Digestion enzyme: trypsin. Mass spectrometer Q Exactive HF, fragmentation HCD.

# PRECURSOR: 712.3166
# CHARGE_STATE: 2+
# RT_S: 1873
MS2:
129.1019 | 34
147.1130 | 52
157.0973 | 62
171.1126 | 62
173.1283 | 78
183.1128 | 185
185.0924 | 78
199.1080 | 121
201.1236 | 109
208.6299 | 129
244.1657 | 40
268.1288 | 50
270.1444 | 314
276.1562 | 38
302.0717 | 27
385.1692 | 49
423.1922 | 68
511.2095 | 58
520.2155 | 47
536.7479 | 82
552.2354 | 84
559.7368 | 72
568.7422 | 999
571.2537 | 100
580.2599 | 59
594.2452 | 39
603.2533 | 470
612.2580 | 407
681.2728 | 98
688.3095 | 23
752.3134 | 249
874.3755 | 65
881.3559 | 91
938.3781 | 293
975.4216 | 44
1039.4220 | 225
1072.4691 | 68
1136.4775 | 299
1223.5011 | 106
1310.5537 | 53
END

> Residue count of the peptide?
Number of residues: 13.

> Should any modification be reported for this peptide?
Yes, the peptide has oxidation on M11.

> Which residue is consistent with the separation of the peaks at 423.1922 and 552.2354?
The step is 129.0432; glutamate (E) has residue mass 129.0426 and matches it.

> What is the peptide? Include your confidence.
{"LSSPTGEAEEM(ox)EK": 0.99}

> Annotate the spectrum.
y10++ at 568.74, y11-H2O++ at 603.25, y11++ at 612.26, b3-H2O at 270.14, y10 at 1136.48, y8 at 938.38, y6 at 752.31, y9 at 1039.42, b2-H2O at 183.11, internal PT at 199.11, b2 at 201.12, y11 at 1223.50, y5 at 681.27, y7 at 881.36, y4 at 552.24, a2 at 173.13, internal SP at 185.09, y10-H2O++ at 559.74, y3 at 423.19, y8-CH4SO at 874.38, internal SP-CO at 157.10, internal PT-CO at 171.11, y11-CH4SO++ at 580.26, y9-H2O++ at 511.21, y12 at 1310.55, y1 at 147.11, internal PTGE at 385.17, y9++ at 520.22, y9-CH4SO at 975.42, y2 at 276.16, y1-H2O at 129.10

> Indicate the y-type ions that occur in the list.
y1, y2, y3, y4, y5, y6, y7, y8, y9, y10, y11 and y12.

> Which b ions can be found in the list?
b2.